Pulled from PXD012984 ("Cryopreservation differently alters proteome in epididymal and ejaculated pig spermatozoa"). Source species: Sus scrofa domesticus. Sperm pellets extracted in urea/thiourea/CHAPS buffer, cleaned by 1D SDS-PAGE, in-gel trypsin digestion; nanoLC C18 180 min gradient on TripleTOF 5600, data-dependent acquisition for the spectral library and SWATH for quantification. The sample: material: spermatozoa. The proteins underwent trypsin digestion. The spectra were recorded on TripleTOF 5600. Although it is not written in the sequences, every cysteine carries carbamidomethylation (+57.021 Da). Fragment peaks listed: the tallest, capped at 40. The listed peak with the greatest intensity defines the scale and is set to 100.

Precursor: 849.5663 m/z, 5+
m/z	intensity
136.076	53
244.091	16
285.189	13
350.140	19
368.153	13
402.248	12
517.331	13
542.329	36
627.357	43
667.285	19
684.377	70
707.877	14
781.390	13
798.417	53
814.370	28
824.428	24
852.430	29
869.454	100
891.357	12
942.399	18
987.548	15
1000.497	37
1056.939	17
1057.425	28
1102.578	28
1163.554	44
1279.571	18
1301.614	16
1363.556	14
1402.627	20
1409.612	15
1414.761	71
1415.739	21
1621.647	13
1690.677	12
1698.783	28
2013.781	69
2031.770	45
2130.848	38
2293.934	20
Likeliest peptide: VGDTEGECHQLHSGNCYSVYADQLNMDYMANGPQNLR
Est. probability: 0.90
Other contenders: none
Mods: only the fixed ones | Theoretical neutral mass: 4242.7888 Da | Explained intensity: 66% | Bonds covered: 15 of 36 | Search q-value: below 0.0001 | Protein: A-kinase anchoring protein 4 (AKAP4, A0A286ZWH7) | Position in protein: 146-182 | Species: Sus scrofa | Observed mass: 4242.795 Da | Residues the ladder does not order: V1-C8, H9-H12, S13-N15, Y17-S18, A21-N25, M26-D27, P33-Q34, N35-R37
Matched peaks: y3 402.248, y5 627.357, y6 684.377, y7 798.417, y8 869.454, y9 1000.497, y10 1163.554, y12 1409.612, y29++ 1698.783, b12 1363.556, b15 1621.647, b16++ 891.357, b18 2031.770, b19 2130.848, b20 2293.934, y7-NH3 781.390, y8-NH3 852.430, b18-H2O 2013.781, b19-H2O++ 1056.939, b19-NH3++ 1057.425, int DQ 244.091, immonium Y 136.076